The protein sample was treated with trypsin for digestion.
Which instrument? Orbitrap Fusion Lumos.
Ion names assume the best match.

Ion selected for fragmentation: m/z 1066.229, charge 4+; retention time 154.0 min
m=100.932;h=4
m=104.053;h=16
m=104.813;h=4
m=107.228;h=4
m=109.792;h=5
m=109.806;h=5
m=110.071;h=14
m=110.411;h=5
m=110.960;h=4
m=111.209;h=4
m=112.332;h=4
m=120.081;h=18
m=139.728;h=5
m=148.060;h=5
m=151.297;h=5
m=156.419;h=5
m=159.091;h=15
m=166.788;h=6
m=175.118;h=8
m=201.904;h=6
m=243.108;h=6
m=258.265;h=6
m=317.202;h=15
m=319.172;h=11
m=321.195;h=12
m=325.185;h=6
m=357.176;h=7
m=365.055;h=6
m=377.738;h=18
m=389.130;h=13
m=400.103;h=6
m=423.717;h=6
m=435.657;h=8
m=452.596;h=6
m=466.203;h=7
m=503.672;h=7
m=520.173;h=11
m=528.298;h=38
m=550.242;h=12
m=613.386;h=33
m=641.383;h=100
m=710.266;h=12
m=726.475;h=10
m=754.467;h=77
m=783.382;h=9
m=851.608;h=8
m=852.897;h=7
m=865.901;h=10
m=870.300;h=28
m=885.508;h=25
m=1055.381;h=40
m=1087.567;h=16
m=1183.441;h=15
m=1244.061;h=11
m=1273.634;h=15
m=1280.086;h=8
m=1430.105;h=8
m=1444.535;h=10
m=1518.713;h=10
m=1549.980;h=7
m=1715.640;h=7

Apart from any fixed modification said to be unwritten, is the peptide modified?
Yes, a TMT 6/10/11-plex tag on the N-terminus, carbamidomethylation on C29, carbamidomethylation on C30 and carbamidomethylation on C31.

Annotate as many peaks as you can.
175.118 (y1), 319.172 (y3), 550.242 (y5), 710.266 (y6), 870.300 (y7), 435.657 (y7^2), 1055.381 (y9), 1183.441 (y10), 317.202 (b1), 528.298 (b3), 641.383 (b4), 754.467 (b5), 885.508 (b6), 1087.567 (b8), 1273.634 (b10), 1518.713 (b12), 613.386 (a4), 726.475 (a5), 243.108 (NQ internal), 325.185 (PNI internal), 357.176 (VEQ internal), 389.130 (SDAD internal), 466.203 (EQAH internal), 104.053 (imm(M)), 110.071 (imm(H)), 120.081 (imm(F)), 159.091 (imm(W))

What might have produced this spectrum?
[+229.1629]-SPNIIMSDADMNWAVEQAHFALFFNQGQC[+57.0215]C[+57.0215]C[+57.0215]AGSR
Confidence: 0.99